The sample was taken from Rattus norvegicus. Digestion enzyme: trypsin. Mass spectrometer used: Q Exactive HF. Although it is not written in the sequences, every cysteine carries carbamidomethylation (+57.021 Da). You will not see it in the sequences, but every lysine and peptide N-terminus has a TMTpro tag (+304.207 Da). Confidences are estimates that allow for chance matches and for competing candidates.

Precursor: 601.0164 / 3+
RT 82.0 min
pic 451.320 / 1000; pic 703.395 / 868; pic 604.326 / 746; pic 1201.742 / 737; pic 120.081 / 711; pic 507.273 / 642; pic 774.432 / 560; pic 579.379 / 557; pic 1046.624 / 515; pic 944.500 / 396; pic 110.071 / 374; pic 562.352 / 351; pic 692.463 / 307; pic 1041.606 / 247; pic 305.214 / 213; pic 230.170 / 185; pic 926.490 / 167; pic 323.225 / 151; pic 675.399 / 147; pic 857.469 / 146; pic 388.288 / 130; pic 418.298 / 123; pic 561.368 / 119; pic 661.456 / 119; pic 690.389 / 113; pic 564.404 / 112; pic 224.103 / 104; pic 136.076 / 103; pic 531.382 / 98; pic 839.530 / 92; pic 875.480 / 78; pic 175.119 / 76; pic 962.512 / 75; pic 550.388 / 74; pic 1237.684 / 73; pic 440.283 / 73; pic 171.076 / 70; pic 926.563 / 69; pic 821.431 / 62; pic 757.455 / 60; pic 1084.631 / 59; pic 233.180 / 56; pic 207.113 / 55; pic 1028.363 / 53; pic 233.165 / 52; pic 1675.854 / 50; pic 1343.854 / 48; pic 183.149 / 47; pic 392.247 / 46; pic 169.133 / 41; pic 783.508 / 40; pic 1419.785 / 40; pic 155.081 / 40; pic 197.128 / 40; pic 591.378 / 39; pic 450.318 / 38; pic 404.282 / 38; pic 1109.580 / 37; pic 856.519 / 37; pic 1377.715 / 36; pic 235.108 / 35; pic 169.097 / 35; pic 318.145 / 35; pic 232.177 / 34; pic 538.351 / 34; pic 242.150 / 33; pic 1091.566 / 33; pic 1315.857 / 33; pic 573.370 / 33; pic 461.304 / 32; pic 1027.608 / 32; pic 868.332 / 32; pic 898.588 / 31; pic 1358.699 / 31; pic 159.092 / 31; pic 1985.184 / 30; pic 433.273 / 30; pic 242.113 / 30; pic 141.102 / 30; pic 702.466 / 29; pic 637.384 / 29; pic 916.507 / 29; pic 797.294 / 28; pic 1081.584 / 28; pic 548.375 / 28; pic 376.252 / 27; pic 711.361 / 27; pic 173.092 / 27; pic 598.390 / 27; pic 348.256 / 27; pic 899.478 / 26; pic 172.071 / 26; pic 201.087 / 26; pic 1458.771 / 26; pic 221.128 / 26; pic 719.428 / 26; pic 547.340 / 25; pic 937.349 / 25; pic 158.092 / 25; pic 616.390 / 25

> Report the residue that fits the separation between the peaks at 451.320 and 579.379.
The gap comes to 128.059. The residue that fits is glutamine (Q), residue mass 128.059.

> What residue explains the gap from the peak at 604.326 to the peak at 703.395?
The step is 99.069; valine (V) has residue mass 99.068 and matches it.

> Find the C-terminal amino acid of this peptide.
K, lysine.

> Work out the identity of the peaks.
451.320,y1
579.379,y2
692.463,y3
839.530,y4
926.563,y5
1027.608,y6
392.247,b1
507.273,b2
604.326,b3
703.395,b4
774.432,b5
875.480,b6
962.512,b7
1109.580,b8
561.368,y2-18
562.352,y2-17
857.469,b6-18
944.500,b7-18
1091.566,b8-18
675.399,a4
1081.584,a8
155.081,AT-18 internal
169.133,PV-28 internal
173.092,AT internal
197.128,PV internal
207.113,SF-28 internal
235.108,SF internal
242.150,LQ internal
120.081,F immonium
305.214,intact tag

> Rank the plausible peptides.
1) SDPVATSFLQK	99%

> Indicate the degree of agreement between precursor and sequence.
Theory gives m/z 601.0166; the error is then -0.3 ppm.